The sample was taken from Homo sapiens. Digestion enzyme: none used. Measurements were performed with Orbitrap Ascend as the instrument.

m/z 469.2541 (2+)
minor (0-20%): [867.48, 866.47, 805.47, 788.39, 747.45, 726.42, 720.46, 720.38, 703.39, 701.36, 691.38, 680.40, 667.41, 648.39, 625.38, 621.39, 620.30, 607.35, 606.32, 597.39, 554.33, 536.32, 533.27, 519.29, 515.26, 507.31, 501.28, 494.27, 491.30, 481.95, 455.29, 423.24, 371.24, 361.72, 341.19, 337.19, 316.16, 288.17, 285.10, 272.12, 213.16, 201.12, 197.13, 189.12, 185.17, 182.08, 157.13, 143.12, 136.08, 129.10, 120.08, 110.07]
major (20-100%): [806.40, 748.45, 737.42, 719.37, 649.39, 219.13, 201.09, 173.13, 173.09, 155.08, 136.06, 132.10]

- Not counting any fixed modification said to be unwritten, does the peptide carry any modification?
  Negative.

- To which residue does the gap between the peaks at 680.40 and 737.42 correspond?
  A gap of 57.02 fits glycine (G), residue mass 57.02.

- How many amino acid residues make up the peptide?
  A total of 9 residues.

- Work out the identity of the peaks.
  {"120.08": "Imm-F", "132.10": "y1", "173.09": "a2", "201.09": "b2", "201.12": "y2-H2O", "219.13": "y2", "515.26": "b5-H2O", "533.27": "b5", "620.30": "b6", "680.40": "y6", "691.38": "a7", "701.36": "b7-H2O", "719.37": "b7", "737.42": "y7", "788.39": "b8-H2O", "806.40": "b8", "866.47": "y8"}

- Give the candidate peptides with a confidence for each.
  AEGKFSVSL
Certainty: 99%

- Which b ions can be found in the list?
  b2, b5, b6, b7 and b8.

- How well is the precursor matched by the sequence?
  The m/z should be 469.2531 in theory, so the error is +2.1 ppm.